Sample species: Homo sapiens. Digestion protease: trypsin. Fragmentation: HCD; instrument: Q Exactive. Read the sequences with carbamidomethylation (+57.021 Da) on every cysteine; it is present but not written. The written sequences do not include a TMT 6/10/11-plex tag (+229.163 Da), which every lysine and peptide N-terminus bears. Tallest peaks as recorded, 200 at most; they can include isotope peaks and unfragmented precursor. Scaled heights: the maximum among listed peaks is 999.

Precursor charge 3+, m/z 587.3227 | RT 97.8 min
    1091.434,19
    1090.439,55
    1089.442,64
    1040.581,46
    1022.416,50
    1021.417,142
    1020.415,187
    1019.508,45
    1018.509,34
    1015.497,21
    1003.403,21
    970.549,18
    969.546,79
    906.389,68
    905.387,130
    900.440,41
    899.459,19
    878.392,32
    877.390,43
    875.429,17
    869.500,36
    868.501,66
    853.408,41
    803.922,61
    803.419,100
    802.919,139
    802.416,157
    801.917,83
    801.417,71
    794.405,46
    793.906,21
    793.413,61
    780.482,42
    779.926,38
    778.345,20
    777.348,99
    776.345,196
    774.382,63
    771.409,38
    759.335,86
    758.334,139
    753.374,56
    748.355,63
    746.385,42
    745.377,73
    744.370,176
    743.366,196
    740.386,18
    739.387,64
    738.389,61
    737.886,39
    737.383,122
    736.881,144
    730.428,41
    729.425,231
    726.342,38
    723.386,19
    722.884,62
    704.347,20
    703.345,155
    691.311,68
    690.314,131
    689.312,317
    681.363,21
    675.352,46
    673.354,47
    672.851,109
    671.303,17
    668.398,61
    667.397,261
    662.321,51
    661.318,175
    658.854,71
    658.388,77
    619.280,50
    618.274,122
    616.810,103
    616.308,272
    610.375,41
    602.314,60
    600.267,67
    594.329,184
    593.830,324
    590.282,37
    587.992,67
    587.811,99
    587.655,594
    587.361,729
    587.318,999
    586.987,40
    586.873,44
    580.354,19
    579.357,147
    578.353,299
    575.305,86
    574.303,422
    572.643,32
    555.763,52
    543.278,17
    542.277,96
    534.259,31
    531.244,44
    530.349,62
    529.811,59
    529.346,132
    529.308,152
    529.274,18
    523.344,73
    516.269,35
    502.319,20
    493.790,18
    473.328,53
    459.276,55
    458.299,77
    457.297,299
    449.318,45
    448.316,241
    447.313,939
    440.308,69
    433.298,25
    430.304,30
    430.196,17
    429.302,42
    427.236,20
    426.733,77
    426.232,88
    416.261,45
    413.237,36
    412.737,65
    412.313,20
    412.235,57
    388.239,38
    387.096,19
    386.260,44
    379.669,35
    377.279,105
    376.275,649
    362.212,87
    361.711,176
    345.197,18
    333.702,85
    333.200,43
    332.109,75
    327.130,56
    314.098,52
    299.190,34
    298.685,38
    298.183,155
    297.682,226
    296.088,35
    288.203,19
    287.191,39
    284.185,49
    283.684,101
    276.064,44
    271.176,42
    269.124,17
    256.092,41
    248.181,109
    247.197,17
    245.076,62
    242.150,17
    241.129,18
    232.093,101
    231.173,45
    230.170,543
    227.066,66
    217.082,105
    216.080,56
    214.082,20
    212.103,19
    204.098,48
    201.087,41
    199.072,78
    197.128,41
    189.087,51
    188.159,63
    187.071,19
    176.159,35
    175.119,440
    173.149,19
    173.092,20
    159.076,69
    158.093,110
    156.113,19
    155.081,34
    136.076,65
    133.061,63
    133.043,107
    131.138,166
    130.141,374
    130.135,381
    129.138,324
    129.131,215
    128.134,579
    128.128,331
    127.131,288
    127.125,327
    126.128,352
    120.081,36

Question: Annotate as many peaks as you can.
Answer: 126.128 -> tag reporter | 127.125 -> tag reporter | 127.131 -> tag reporter | 128.128 -> tag reporter | 128.134 -> tag reporter | 129.131 -> tag reporter | 129.138 -> tag reporter | 130.135 -> tag reporter | 130.141 -> tag reporter | 131.138 -> tag reporter | 158.093 -> y1-NH3 | 175.119 -> y1 | 230.170 -> cleaved tag | 231.173 -> cleaved tag iso1 | 271.176 -> y2-NH3 | 287.191 -> b1 | 288.203 -> y2 | 388.239 -> b2 | 416.261 -> y3 | 459.276 -> b3 | 493.790 -> y8++ | 516.269 -> b8++ | 529.308 -> y9++ | 529.346 -> y4 | 529.811 -> y9++ iso1 | 530.349 -> y4 iso1 | 574.303 -> b4 | 575.305 -> b4 iso1 | 587.318 -> p+++ | 587.655 -> p+++ iso1 | 587.992 -> p+++ iso2 | 593.830 -> y10++ | 594.329 -> y10++ iso1 | 616.308 -> b10++ | 616.810 -> b10++ iso1 | 658.388 -> y5 | 672.851 -> b11++ | 673.354 -> b11++ iso1 | 675.352 -> a5 | 703.345 -> b5 | 704.347 -> b5 iso1 | 729.425 -> y6 | 730.428 -> y6 iso1 | 736.881 -> b12++ | 737.383 -> b12++ iso1 | 737.886 -> b12++ iso2 | 738.389 -> b12++ iso3 | 746.385 -> a6 | 774.382 -> b6 | 868.501 -> y7-NH3 | 869.500 -> y7-NH3 iso1 | 875.429 -> b7 | 969.546 -> y8-NH3 | 970.549 -> y8-NH3 iso1 | 1040.581 -> y9-NH3

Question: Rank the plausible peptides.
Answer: GTADEATRAEIQIR
Estimated probability: 99%

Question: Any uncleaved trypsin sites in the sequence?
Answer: The enzyme failed to cut after R8, giving a count of 1.

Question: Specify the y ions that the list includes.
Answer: y1, y2, y3, y4, y5, y6, y8, y9 and y10.

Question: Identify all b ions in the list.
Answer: b1, b2, b3, b4, b5, b6, b7, b8, b10, b11 and b12.

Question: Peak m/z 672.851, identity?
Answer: The peak at m/z 672.851 comes from b11++, that is, the first 11 residues (GTADEATRAEI), charge 2+.